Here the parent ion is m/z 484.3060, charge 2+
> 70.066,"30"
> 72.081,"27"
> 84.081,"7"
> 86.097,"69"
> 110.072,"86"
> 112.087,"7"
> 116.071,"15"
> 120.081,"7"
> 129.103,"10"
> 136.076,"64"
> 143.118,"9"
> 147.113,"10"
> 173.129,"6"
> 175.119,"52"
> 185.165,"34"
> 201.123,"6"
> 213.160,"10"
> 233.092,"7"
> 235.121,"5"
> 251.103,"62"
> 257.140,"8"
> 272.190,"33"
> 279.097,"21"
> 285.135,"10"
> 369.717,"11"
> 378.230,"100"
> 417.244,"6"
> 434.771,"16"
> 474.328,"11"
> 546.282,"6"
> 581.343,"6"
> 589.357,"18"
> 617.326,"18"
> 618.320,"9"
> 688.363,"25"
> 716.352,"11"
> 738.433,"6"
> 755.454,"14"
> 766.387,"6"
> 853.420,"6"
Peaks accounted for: y1 = 175.119, y4++ = 272.190, y6 = 755.454, y6++ = 378.230, y7++ = 434.771, b2 = 213.160, y6-NH3 = 738.433, y6-NH3++ = 369.717, a2 = 185.165, PDLVR internal = 581.343, P immonium = 70.066, V immonium = 72.081, L/I immonium = 86.097, R-NH3 immonium = 112.087
Top hit: VLPDLVRR 90%
Mods: none | Chemical formula: C43H78N14O11 | Calculated monoisotopic mass: 966.5974 Da | Mass error: -0.0 ppm | Backbone bonds with an ion: 4 of 7 | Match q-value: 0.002 | Protein: CHAD domain-containing protein (FRAAL0601, Q0RT28) | Order not fixed by the main ion series: P3-D4, L5-R7

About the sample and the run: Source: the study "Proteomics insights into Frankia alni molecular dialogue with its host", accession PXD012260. The biological material was derived from Frankia alni ACN14a. Sample details: strain: ACN14a. The proteins underwent trypsin digestion. What were the spectra measured on? Q Exactive.